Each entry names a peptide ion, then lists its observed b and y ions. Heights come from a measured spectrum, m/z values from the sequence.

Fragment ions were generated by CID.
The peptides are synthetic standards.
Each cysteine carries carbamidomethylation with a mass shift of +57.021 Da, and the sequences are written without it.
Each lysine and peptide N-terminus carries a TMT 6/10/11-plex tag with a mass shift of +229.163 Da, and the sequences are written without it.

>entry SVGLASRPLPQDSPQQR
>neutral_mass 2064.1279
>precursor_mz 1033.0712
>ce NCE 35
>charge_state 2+
mass/charge	norm. int.	assignment
317.202	1	b1+
416.271	1	b2+
473.292	2	b3+
528.289	4	y4+
586.376	2	b4+
604.372	1	b10++
615.321	73	y5+
657.413	2	b5+
668.401	2	b11++
725.914	5	b12++
730.348	1	y6+
740.387	2	y13++
744.445	2	b6+
817.957	2	b14++
825.440	3	y15++
858.406	3	y7+
874.974	3	y16++
881.986	3	b15++
900.546	6	b7+
946.015	5	b16++
955.459	12	y8+
997.599	4	b8+
1068.543	2	y9+
1110.683	2	b9+
1165.596	8	y10+
1335.795	2	b11+
1408.729	1	y12+
1450.822	100	b12+
1537.854	3	b13+
1891.023	4	b16+

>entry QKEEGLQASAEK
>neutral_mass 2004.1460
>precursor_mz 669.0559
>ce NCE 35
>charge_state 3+
mass/charge	norm. int.	assignment
358.229	6	b1+
376.276	18	y1+
422.768	10	b3++
431.745	2	y6++
487.290	18	b4++
488.287	19	y7++
505.318	18	y2+
515.800	19	b5++
516.798	3	y8++
572.342	42	b6++
576.355	18	y3+
581.319	8	y9++
636.372	100	b7++
645.841	8	y10++
671.890	4	b8++
715.487	29	b2+
734.425	28	y5+
750.925	9	b10++
815.446	18	b11++
824.470	12	y11++
844.529	4	b3+
862.483	9	y6+
973.572	2	b4+
975.567	3	y7+
1030.593	1	b5+
1032.589	5	y8+
1143.677	3	b6+
1161.631	3	y9+
1271.736	1	b7+

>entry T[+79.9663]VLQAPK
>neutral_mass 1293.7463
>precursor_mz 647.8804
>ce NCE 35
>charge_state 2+
mass/charge	norm. int.	assignment
376.276	16	y1+
411.184	31	b1+
473.328	100	y2+
510.253	7	b2+
544.366	53	y3+
623.337	34	b3+
672.424	31	y4+
751.395	42	b4+
785.508	50	y5+
822.432	48	b5+
884.577	59	y6+
919.485	1	b6+

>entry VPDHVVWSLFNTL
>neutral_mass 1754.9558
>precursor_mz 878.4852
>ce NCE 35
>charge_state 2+
mass/charge	norm. int.	assignment
329.239	14	b1+
347.193	1	y3+
438.761	14	b6++
494.261	5	y4+
531.800	27	b7++
541.318	22	b3+
575.316	20	b8++
607.345	3	y5+
608.330	3	y10++
631.858	24	b9++
665.843	2	y11++
678.377	12	b4+
694.377	6	y6+
705.393	59	b10++
714.370	5	y12++
762.414	94	b11++
777.446	69	b5+
812.938	100	b12++
979.525	6	y8+
1062.593	45	b7+
1078.593	1	y9+
1149.625	13	b8+
1215.652	5	y10+
1262.709	25	b9+
1409.778	16	b10+
1427.732	8	y12+

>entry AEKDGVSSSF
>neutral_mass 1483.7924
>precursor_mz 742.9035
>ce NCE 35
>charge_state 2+
mass/charge	norm. int.	assignment
301.207	10	b1+
430.250	30	b2+
480.282	30	b5++
529.816	30	b6++
573.332	20	b7++
583.272	20	y6+
616.848	30	b8++
660.364	90	b9++
787.508	20	b3+
902.535	100	b4+
1055.557	20	y8+
1184.600	10	y9+

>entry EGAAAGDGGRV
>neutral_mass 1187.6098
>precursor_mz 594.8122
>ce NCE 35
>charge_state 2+
mass/charge	norm. int.	assignment
331.209	3	y3+
359.213	6	b1+
388.230	63	y4+
416.234	3	b2+
487.271	8	b3+
536.273	16	b10++
558.308	13	b4+
560.279	3	y6+
629.346	11	b5+
631.316	3	y7+
686.367	5	b6+
702.353	5	y8+
773.390	2	y9+
801.394	100	b7+
830.411	13	y10+
858.415	3	b8+
915.437	5	b9+

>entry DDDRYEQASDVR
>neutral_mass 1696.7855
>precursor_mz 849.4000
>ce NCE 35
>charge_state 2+
mass/charge	norm. int.	assignment
274.187	58	y2+
345.197	7	b1+
460.224	17	b2+
547.283	1	y5+
562.278	7	y9++
575.251	21	b3+
576.262	3	b7++
619.792	20	y10++
675.342	9	y6+
677.305	34	y11++
712.810	6	b10++
731.352	3	b4+
762.344	4	b11++
804.385	2	y7+
967.448	5	y8+
1023.458	8	b6+
1123.549	15	y9+
1222.554	1	b8+
1238.576	11	y10+
1309.586	1	b9+
1353.603	5	y11+
1424.613	100	b10+
1523.681	5	b11+

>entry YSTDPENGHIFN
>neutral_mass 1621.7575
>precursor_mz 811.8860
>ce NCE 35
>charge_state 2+
mass/charge	norm. int.	assignment
393.213	3	y3+
480.266	1	b2+
530.272	2	y4+
581.313	2	b3+
587.294	3	y5+
615.773	100	y11++
672.325	64	b10++
696.340	97	b4+
701.337	5	y6+
745.859	73	b11++
793.393	10	b5+
922.436	11	b6+
927.432	42	y8+
1036.479	7	b7+
1093.500	13	b8+
1230.539	6	y11+

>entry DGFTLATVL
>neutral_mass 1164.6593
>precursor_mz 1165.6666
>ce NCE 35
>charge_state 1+
mass/charge	norm. int.	assignment
345.197	10	b1+
402.219	2	b2+
549.287	10	b3+
650.335	22	b4+
763.419	48	b5+
764.455	1	y7+
834.456	83	b6+
935.504	85	b7+
1034.572	100	b8+